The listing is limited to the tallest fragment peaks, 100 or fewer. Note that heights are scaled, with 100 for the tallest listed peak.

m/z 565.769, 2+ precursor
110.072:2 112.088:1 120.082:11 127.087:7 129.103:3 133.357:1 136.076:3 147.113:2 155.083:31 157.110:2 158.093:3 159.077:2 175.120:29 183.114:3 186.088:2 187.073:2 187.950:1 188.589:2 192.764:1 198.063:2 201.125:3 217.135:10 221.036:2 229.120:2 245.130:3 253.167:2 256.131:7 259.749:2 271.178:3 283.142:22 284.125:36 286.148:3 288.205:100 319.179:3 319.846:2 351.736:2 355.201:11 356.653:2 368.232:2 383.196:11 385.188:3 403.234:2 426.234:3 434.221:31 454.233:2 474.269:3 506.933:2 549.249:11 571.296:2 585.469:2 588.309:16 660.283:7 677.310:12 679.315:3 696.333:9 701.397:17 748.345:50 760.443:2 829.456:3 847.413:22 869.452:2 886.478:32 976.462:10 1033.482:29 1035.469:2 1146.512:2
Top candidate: PGEVAQDMQR (confidence 99%)
Formula: C45H75N15O17S; Calculated mass: 1129.5186 Da; Intensity explained: 53%; Bond coverage: 8 of 9; From protein: Arf-GAP with SH3 domain, ANK repeat and PH domain-containing protein 3 (ASAP3, Q8TDY4); Species: Homo sapiens; Observed mass: 1129.523 Da; Stretches of unproven order: M8-Q9
Ion assignments: y6 = 748.345; b3 = 284.125; y3 = 434.221; b2 = 155.083; y1 = 175.120; y9 = 1033.482; y7 = 847.413; y5 = 677.310; y4 = 549.249; b4 = 383.196; a4 = 355.201; y8 = 976.462; a3 = 256.131; a2 = 127.087; y5-17 = 660.283; y1-17 = 158.093; int(EV-28) = 201.125; b7-18 = 679.315; int(GE) = 187.073; b5 = 454.233; int(GE-28) = 159.077; y1-18 = 157.110; int(EV) = 229.120; R-17 immonium = 112.088

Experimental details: Sample organism: Homo sapiens. The fragments were produced by HCD.